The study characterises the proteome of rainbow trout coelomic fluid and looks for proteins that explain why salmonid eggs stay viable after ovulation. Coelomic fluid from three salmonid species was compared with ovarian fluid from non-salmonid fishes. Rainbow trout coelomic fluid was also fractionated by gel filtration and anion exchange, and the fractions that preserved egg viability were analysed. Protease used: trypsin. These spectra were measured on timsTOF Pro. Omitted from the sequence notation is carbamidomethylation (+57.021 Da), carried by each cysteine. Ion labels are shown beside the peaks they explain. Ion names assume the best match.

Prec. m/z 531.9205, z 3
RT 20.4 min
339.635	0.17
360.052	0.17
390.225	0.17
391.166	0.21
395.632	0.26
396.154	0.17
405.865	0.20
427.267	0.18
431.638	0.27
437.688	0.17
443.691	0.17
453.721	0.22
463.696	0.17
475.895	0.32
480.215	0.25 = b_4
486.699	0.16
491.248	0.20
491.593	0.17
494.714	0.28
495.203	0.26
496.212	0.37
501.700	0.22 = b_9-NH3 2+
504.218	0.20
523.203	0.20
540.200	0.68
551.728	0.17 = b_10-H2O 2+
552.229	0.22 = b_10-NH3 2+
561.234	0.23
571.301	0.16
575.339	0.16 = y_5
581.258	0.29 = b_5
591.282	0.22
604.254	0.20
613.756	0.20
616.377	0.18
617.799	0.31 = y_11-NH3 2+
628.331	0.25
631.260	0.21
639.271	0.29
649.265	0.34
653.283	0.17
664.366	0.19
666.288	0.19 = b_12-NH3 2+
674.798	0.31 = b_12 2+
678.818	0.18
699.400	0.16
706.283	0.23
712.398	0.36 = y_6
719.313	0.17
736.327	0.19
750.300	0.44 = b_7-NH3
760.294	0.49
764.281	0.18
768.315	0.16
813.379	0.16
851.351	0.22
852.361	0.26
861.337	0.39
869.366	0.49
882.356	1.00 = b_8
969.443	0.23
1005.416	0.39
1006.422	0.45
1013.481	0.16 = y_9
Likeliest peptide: DNLHTEGDHTLDVK
Est. probability: 90%
Modified residues: none | Elemental formula: C66H104N20O26 | Theoretical neutral mass: 1592.7431 Da | Precursor error: -2.1 ppm | Explained intensity: 25% | Backbone bonds with an ion: 5 of 13 | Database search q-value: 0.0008 | Observed mass: 1592.740 Da | Order not fixed by the main ion series: D1-H4, E6-D8, T10-D12, V13-K14